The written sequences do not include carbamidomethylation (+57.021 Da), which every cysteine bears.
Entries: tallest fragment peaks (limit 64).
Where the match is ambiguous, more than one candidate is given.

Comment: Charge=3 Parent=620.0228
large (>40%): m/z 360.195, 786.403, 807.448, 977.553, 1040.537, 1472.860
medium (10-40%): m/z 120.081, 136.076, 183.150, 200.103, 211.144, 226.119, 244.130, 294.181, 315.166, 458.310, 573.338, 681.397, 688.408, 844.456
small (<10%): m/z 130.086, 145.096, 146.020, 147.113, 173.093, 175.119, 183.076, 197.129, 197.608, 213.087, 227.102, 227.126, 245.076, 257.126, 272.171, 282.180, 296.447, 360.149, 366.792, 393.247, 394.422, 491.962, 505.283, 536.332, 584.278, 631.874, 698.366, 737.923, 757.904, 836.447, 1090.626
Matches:
1) ATAAAPLATLGLPHN[Deamidated]AVLR: high, 99%
Modified residues: deamidation on N15
Elemental formula: C83H140N24O24
Monoisotopic mass: 1857.0472 Da
Precursor error: -0.4 ppm
Bonds covered: 12 of 18
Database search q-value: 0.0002
Protein: FAS-associated factor 1 isoform X1 (LOC113502954, A0A7E5WIJ1)
Position in protein: 147-165
Protein's organism: Trichoplusia ni
Explained peaks: [(145.096, "a2+"), (173.093, "b2+"), (175.119, "y1+"), (183.150, "internal PL-CO"), (211.144, "internal PL"), (226.119, "b3-H2O+"), (244.130, "b3+"), (282.180, "internal APL"), (315.166, "b4+"), (458.310, "y4+"), (573.338, "y5+"), (631.874, "y12++"), (688.408, "y13++"), (807.448, "y7+"), (977.553, "y9+"), (1090.626, "y10+"), (1472.860, "y14+")]

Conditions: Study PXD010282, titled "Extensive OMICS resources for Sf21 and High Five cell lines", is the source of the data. Species in the dataset: Spodoptera frugiperda and Trichoplusia ni. Recorded for this sample: strain: High Five; material: cells; extract: tryptic peptides, high pH reversed-phase prefractionated; method: MaxQuant Andromeda peak list, HCD FTMS. Proteolysis: trypsin. These are deconvoluted peaks, so an ion of higher charge, the precursor included, can appear at its 1+ m/z.